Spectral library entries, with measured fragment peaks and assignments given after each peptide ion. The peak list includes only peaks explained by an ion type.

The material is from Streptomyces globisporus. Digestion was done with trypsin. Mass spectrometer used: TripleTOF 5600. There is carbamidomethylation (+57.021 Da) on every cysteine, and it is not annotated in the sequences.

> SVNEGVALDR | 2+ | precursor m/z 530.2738
{87.056, 121} [immonium N]
{159.115, 999} [a(2)]
{175.120, 178} [y(1)]
{187.109, 347} [b(2)]
{244.096, 108} [internal NE]
{301.149, 88} [b(3)]
{403.234, 115} [y(3)]
{437.228, 86} [y(8)++]
{474.262, 517} [y(4)]
{573.331, 76} [y(5)]
{630.362, 487} [y(6)]
{759.407, 273} [y(7)]
{856.421, 89} [y(8)-NH3]
{873.445, 383} [y(8)]
Est. probability: 99%

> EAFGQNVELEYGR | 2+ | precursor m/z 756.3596
{120.082, 999} [immonium F]
{201.087, 380} [b(2)]
{232.138, 334} [y(2)]
{395.203, 460} [y(3)]
{524.241, 383} [y(4)]
{637.325, 244} [y(5)]
{766.380, 892} [y(6)]
{865.433, 559} [y(7)]
{979.480, 419} [y(8)]
{1099.514, 259} [b(10)-H2O]
{1164.573, 564} [y(10)]
Est. probability: 99%

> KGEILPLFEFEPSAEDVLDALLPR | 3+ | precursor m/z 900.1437
{86.098, 206} [immonium L/I]
{120.082, 999} [immonium F]
{272.174, 657} [y(2)]
{277.115, 321} [internal FE]
{385.167, 214} [internal EPSA]
{385.250, 385} [y(3)]
{500.200, 202} [internal PSAED]
{541.330, 427} [b(5)]
{569.379, 676} [y(5)]
{684.413, 429} [y(6)]
{698.370, 241} [y(13)++]
{751.471, 203} [b(7)]
{797.481, 369} [y(7)]
{896.550, 319} [y(8)]
{1011.594, 262} [y(9)]
{1027.576, 354} [b(9)]
{1140.616, 280} [y(10)]
{1211.645, 205} [y(11)]
{1298.702, 263} [y(12)]
{1303.697, 548} [b(11)]
{1395.742, 547} [y(13)]
Est. probability: 99%